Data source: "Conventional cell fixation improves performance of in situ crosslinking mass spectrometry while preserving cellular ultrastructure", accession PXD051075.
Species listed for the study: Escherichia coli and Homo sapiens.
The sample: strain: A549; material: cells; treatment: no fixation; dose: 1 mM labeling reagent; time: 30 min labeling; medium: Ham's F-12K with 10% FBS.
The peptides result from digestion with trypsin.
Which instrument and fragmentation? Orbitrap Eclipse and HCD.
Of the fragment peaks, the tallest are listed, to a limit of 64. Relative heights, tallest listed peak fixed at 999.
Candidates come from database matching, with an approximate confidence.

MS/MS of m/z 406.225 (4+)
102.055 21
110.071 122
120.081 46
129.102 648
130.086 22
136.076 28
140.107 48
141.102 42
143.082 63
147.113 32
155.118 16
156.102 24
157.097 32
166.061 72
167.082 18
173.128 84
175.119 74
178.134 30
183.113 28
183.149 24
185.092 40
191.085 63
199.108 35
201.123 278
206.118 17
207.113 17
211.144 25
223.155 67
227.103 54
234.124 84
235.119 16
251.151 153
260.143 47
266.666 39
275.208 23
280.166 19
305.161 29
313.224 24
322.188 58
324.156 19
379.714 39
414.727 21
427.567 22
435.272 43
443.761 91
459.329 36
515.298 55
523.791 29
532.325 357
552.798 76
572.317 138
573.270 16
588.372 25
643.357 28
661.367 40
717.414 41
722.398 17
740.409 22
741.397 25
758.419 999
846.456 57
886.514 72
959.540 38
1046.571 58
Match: DLLHPSLEEEK(prop)KK
Confidence in the match: more likely than not, 65%
Could also be: DLLHPSLEEEKK(prop)K (less likely, 25%)
Too few site-determining ions to place the modification firmly.
Source protein: Ribosomal protein eS27-like (RPS27L, Q71UM5)
Observed mass: 1620.871 Da
Marked peaks, assuming the first: y1 = 147.113, y2 = 275.208, y3 = 459.329, y4 = 588.372, y5 = 717.414, y6 = 846.456, y7 = 959.540, y8 = 1046.571, y8++ = 523.791, y9++ = 572.317, y10+++ = 427.567, y1-H2O = 129.102, y1-NH3 = 130.086, y6-H2O++ = 414.727, b7-H2O = 758.419, b7-H2O++ = 379.714, a2 = 201.123, PS-CO internal = 157.097, PS-H2O internal = 167.082, PS internal = 185.092, LH-CO internal = 223.155, HP internal = 235.119, LH internal = 251.151, K(prop)K internal = 313.224, immonium E = 102.055, immonium H = 110.071